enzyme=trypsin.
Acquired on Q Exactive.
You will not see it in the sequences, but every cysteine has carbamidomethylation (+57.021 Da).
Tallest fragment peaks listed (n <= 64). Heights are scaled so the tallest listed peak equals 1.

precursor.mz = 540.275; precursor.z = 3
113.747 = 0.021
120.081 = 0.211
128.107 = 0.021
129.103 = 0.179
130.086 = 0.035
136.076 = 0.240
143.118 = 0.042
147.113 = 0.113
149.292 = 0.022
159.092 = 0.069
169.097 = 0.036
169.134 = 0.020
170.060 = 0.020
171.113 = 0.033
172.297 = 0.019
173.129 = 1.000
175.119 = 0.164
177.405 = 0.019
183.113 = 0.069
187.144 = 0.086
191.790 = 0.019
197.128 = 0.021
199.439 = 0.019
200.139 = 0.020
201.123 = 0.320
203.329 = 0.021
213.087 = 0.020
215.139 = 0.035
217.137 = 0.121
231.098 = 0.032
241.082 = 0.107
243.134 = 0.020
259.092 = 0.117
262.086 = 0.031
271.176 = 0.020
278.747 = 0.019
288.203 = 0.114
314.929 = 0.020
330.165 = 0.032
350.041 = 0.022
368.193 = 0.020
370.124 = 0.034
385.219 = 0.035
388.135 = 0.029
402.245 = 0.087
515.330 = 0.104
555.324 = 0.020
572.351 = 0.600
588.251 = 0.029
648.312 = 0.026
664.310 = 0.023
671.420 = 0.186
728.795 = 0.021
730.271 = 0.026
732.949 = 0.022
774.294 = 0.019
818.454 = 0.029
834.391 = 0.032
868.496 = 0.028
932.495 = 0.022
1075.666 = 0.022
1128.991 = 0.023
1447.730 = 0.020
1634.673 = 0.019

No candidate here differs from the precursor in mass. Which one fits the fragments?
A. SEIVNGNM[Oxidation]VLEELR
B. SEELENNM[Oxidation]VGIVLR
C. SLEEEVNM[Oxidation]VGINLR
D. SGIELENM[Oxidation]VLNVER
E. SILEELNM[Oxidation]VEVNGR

Option C, SLEEEVNM[Oxidation]VGINLR.

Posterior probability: 0.99
What each peak is: 143.118 = GI-CO internal; 171.113 = GI internal; 173.129 = a2; 175.119 = y1; 183.113 = b2-H2O; 201.123 = b2; 215.139 = LE-CO internal; 231.098 = EE-CO internal; 241.082 = EE-H2O internal; 243.134 = LE internal; 259.092 = EE internal; 262.086 = NM[Oxidation] internal; 271.176 = y2-NH3; 288.203 = y2; 330.165 = b3; 370.124 = EEE-H2O internal; 385.219 = y3-NH3; 388.135 = EEE internal; 402.245 = y3; 515.330 = y4; 555.324 = y5-NH3; 572.351 = y5; 588.251 = b5; 671.420 = y6; 818.454 = y7; 868.496 = y8-CH4SO; 932.495 = y8